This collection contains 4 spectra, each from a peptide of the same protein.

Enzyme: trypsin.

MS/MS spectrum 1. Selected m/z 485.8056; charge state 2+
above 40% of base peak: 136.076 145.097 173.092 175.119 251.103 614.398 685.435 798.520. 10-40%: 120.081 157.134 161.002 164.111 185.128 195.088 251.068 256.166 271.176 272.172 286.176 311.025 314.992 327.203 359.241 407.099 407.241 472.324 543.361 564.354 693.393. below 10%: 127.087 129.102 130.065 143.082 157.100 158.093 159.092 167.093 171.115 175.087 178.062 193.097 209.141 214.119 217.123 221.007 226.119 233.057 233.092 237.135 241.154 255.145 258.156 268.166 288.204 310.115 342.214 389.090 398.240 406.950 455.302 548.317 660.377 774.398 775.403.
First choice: TALAAALALR 0.99
Peak assignments: 143.082 (AA internal), 145.097 (a2), 157.134 (AL-CO internal), 158.093 (y1-NH3), 173.092 (b2), 175.119 (y1), 185.128 (AL internal), 214.119 (AAA internal), 256.166 (ALA internal), 268.166 (b3-H2O), 271.176 (y2-NH3), 286.176 (b3), 288.204 (y2), 327.203 (ALAA internal), 342.214 (y3-NH3), 359.241 (y3), 455.302 (y4-NH3), 472.324 (y4), 543.361 (y5), 614.398 (y6), 685.435 (y7), 798.520 (y8)

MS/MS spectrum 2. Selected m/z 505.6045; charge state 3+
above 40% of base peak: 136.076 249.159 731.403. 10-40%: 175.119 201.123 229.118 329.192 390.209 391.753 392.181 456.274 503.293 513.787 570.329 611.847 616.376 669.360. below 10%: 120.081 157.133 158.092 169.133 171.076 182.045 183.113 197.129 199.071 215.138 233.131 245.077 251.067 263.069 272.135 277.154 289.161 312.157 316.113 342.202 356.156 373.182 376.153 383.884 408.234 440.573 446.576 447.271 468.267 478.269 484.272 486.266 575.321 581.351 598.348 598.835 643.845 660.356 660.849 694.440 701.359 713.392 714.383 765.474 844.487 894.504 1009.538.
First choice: LDM(+15.99)IDEALLRPGR 0.99
Peak assignments: 158.092 (y1-NH3), 175.119 (y1), 201.123 (a2), 229.118 (b2), 312.157 (b3-CH4SO), 316.113 (DEA internal), 329.192 (y3), 376.153 (b3), 391.753 (y7++), 447.271 (y8-H2O++), 456.274 (y8++), 468.267 (y4-NH3), 484.272 (precursor-CH4SO+++), 513.787 (y9++), 570.329 (y10++), 581.351 (y5-NH3), 611.847 (y11-CH4SO++), 643.845 (y11++), 669.360 (y12-CH4SO++), 694.440 (y6-NH3), 701.359 (y12++), 765.474 (y7-NH3), 1009.538 (y9-NH3)

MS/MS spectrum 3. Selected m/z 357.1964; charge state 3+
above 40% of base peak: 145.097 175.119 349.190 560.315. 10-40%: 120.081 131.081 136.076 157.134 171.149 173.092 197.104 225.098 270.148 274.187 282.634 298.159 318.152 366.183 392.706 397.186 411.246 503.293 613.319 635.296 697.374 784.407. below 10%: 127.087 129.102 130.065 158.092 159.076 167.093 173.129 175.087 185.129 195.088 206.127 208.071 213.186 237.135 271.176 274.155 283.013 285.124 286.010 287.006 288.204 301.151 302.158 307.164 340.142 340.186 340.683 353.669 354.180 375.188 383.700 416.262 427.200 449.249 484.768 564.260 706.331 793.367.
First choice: TALSHGSQLR 0.99
Peak assignments: 145.097 (a2), 157.134 (AL-CO internal), 158.092 (y1-NH3), 167.093 (HG-CO internal), 173.092 (b2), 175.119 (y1), 185.129 (AL internal), 195.088 (HG internal), 197.104 (SH-CO internal), 225.098 (SH internal), 271.176 (y2-NH3), 288.204 (y2), 340.186 (y6-H2O++), 349.190 (y6++), 383.700 (y7-H2O++), 392.706 (y7++), 416.262 (y3), 449.249 (y8++), 484.768 (y9++), 503.293 (y4), 560.315 (y5), 697.374 (y6), 784.407 (y7)

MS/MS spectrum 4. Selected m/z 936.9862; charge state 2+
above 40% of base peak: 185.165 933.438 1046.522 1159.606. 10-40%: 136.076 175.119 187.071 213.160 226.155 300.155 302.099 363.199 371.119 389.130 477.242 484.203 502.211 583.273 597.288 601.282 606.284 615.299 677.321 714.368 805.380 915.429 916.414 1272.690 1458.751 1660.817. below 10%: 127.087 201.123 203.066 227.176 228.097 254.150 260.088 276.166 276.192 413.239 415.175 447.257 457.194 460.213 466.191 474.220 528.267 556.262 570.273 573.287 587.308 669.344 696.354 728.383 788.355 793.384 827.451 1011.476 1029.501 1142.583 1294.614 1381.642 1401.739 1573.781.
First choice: VLSDGELLIQQAENSTR 0.99
Peak assignments: 175.119 (y1), 185.165 (a2), 187.071 (GE internal), 201.123 (LS internal), 203.066 (SD internal), 213.160 (b2), 227.176 (LL internal), 260.088 (SDG internal), 276.166 (y2), 300.155 (GEL internal), 302.099 (DGE internal), 363.199 (y3), 389.130 (SDGE internal), 413.239 (GELL internal), 460.213 (y4-NH3), 477.242 (y4), 573.287 (a6), 583.273 (b6-H2O), 601.282 (b6), 606.284 (y5), 677.321 (y6), 696.354 (b7-H2O), 714.368 (b7), 788.355 (y7-NH3), 805.380 (y7), 827.451 (b8), 915.429 (y8-H2O), 916.414 (y8-NH3), 933.438 (y8), 1029.501 (y9-NH3), 1046.522 (y9), 1142.583 (y10-NH3), 1159.606 (y10), 1272.690 (y11), 1401.739 (y12), 1458.751 (y13), 1573.781 (y14), 1660.817 (y15)

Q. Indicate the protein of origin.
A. Vesicle-fusing ATPase (PTSG_11682, F2TYA0, Salpingoeca rosetta).

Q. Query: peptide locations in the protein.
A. LDMIDEALLRPGR (234-246), VLSDGELLIQQAENSTR (374-390), TALAAALALR (407-416), TALSHGSQLR (553-562).

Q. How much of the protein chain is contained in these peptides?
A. 50 of 613 residues, which is 8%.